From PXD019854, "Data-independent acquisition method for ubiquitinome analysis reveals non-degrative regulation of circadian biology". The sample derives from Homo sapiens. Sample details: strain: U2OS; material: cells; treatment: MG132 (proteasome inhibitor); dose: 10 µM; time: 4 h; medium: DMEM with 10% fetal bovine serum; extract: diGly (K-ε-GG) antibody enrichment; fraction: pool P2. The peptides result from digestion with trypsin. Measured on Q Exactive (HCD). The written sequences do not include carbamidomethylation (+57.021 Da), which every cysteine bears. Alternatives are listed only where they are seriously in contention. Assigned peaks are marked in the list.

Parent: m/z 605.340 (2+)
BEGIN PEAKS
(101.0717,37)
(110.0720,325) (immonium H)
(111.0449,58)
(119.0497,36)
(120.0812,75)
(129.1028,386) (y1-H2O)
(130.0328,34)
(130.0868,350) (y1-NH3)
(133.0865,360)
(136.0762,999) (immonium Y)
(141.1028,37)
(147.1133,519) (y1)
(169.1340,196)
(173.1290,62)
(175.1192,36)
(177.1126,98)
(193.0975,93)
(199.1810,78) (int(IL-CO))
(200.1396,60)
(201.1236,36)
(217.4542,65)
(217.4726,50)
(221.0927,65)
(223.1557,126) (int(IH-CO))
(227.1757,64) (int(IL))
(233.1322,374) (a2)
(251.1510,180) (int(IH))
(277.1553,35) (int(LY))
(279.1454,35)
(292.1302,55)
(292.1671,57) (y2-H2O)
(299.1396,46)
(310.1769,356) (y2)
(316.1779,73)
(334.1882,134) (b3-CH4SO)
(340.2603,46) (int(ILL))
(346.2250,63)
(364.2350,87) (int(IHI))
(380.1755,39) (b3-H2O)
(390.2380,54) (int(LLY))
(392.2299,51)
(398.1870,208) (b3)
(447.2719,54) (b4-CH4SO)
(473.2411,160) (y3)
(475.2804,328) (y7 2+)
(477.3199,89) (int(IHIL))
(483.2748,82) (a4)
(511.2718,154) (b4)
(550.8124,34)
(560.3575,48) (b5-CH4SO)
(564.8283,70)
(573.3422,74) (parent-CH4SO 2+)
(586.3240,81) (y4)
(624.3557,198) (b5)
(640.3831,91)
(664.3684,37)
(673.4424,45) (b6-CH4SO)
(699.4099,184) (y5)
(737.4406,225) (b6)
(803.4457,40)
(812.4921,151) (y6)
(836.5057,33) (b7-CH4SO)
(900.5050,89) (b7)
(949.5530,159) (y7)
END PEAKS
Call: M[+15.9949]IHILLYYK - 99%
Modifications: oxidation on M1; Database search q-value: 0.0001; Protein: 26S proteasome non-ATPase regulatory subunit 10 (PSMD10, O75832); Protein positions: 154-162; Protein's organism: Homo sapiens; Neutral mass: 1208.665 Da; Residues the ladder does not order: M1-I2